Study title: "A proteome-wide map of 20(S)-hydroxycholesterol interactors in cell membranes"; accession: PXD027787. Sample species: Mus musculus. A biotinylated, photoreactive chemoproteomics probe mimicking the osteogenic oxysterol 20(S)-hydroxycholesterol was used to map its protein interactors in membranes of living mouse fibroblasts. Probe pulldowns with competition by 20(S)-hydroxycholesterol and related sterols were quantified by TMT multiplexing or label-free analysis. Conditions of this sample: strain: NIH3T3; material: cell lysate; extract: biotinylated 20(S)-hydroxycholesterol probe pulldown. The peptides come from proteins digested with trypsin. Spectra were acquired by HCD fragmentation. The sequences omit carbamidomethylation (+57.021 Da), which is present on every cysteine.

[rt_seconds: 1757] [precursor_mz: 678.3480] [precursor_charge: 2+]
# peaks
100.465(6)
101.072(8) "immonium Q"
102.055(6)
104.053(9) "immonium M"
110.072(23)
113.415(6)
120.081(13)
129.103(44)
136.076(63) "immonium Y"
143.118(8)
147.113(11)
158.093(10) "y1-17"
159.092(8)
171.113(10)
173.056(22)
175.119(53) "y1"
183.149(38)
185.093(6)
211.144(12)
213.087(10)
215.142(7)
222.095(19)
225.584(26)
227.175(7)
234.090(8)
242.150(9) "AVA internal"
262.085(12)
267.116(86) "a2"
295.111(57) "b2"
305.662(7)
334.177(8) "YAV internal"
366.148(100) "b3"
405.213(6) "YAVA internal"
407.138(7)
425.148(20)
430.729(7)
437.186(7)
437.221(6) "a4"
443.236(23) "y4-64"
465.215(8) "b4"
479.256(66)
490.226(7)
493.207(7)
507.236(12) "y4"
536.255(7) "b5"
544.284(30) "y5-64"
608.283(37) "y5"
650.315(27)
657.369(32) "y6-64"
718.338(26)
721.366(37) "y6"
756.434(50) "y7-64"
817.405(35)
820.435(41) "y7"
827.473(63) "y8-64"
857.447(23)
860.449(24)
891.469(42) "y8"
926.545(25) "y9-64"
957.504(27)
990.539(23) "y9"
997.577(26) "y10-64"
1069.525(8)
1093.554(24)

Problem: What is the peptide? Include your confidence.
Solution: MYAVAVITGQM(+15.99)R - probable, 90%

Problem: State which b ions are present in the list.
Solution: b2, b3, b4 and b5.